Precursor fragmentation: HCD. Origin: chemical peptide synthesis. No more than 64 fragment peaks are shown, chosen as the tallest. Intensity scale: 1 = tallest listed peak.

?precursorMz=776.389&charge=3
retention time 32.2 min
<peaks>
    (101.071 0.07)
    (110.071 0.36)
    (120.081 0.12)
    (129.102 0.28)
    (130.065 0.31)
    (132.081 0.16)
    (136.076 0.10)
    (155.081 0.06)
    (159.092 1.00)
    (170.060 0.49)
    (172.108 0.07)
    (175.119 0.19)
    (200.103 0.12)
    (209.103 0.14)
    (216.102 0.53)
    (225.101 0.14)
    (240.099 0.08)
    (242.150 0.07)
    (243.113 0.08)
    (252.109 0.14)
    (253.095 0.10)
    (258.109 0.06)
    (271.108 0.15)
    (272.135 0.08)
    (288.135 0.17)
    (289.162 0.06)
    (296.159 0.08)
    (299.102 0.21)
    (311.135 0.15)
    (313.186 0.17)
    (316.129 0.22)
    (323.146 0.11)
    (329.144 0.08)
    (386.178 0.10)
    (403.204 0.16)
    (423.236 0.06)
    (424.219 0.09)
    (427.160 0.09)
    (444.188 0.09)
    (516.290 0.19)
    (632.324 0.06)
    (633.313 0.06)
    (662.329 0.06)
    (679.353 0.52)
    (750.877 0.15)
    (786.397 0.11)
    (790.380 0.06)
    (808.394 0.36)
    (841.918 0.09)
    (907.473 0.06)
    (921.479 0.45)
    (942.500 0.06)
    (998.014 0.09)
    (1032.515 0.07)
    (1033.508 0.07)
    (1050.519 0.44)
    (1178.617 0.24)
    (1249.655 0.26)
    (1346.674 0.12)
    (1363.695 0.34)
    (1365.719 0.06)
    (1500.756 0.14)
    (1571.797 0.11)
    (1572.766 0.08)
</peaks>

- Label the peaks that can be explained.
  175.12 y1 +R | 289.16 y2 +N | 403.20 y3 +N | 516.29 y4 +L | 679.35 y5 +Y | 808.39 y6 +E | 921.48 y7 +L | 1050.52 y8 +E | 1178.62 y9 +K | 1249.66 y10 +A | 1363.70 y11 +N | 1500.76 y12 +H | 750.88 y12^2 | 1571.80 y13 +A | 786.40 y13^2 | 316.13 b2 +WE | 444.19 b3 +Q | 272.14 y2-NH3 | 386.18 y3-NH3 | 662.33 y5-NH3 | 790.38 y6-H2O | 1032.52 y8-H2O | 1346.67 y11-NH3 | 841.92 y14-NH3^2 | 998.01 y17-NH3^2 | 427.16 b3-NH3 | 288.14 a2 | 172.11 int(QA-CO) | 200.10 int(QA) | 209.10 int(AH) | 240.10 int(EQ-H2O) | 242.15 int(LQ) | 252.11 int(HN) | 258.11 int(EQ) | 311.14 int(EQA-H2O) | 313.19 int(QAL) | 323.15 int(AHN) | 329.14 int(EQA) | 101.07 imm Q | 110.07 imm H | 136.08 imm Y | 159.09 imm W

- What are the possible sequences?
  WEQALQAHNAKELEYLNNR (confidence 99%)

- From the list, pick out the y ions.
  y1, y2, y3, y4, y5, y6, y7, y8, y9, y10, y11, y12 and y13.

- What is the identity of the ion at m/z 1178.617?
  That's y9 at m/z 1178.617, in other words the last 9 residues (KELEYLNNR), charge 1+.